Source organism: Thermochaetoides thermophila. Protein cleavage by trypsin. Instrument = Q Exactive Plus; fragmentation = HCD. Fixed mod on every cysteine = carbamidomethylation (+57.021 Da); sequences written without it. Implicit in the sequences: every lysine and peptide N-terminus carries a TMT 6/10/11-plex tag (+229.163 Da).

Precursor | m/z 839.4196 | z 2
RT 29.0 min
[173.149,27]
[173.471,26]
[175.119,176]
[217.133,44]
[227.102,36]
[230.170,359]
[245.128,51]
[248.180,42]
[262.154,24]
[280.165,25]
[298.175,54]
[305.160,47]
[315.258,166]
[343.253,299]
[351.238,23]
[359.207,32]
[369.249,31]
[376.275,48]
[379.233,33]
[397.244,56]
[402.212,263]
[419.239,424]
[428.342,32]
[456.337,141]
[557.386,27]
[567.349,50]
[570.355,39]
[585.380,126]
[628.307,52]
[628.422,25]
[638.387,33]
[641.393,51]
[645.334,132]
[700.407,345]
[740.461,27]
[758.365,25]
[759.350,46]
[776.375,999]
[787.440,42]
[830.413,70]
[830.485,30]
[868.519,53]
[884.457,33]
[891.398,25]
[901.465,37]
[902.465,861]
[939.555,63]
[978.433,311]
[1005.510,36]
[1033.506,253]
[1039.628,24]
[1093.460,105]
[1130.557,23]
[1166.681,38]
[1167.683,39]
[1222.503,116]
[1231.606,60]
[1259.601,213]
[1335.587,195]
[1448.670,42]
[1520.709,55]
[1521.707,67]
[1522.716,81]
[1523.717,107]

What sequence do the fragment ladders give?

The precursor m/z of 839.4196 at charge 2+ translates to a neutral mass of 1676.825 Da.

We read the y series from the C-terminus, starting from water plus a proton (19.018):
y1 175.119: +156.101 = R
y3 419.239: +244.120 = maybe F + P, or L/I + M; order not shown
y5 645.334: +226.095 = maybe E + P; order not shown
y6 776.375: +131.041 = M
y7 891.398: +115.023 = D
y8 978.433: +87.035 = S
y9 1093.460: +115.027 = D
y10 1222.503: +129.043 = E
y11 1335.587: +113.084 = L/I
MH+ minus the last y ion: 342.24 = L/I with the terminal +229.16

Reading the b ions from the N-terminus, with a proton (1.007) as the start:
b1 343.253: +342.246 = L/I with the terminal +229.16
b2 456.337: +113.084 = L/I
b3 585.380: +129.043 = E
b4 700.407: +115.027 = D
b5 787.440: +87.033 = S
b6 902.465: +115.025 = D
b7 1033.506: +131.041 = M
b8 1130.557: +97.051 = P
b9 1259.601: +129.044 = E
Subtract the last b ion from the whole peptide (MH+, less water): 400.22 = a gap of unknown composition

Together the steps give LLEDSDMPE[244.120]R, with each open stretch written as its mass. Read L as L or I.

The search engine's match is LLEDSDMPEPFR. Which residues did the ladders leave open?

Gap 244.120 -> PF (244.121)
The peptide's calculated mass is 1676.828 Da.

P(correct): 99%
Peaks accounted for: 175.12 y1 | 419.24 y3 | 645.33 y5 | 776.38 y6 | 891.40 y7 | 978.43 y8 | 1093.46 y9 | 1222.50 y10 | 1335.59 y11 | 343.25 b1 | 456.34 b2 | 585.38 b3 | 700.41 b4 | 787.44 b5 | 902.47 b6 | 1033.51 b7 | 1130.56 b8 | 1259.60 b9 | 305.16 y2-NH3 | 402.21 y3-NH3 | 628.31 y5-NH3 | 758.37 y6-H2O | 759.35 y6-NH3 | 884.46 b6-H2O | 315.26 a1 | 428.34 a2 | 557.39 a3 | 1005.51 a7 | 1231.61 a9 | 830.41 parent-H2O^2 | 217.13 int. PF-CO | 227.10 int. PE | 245.13 int. PF | 230.17 cleaved tag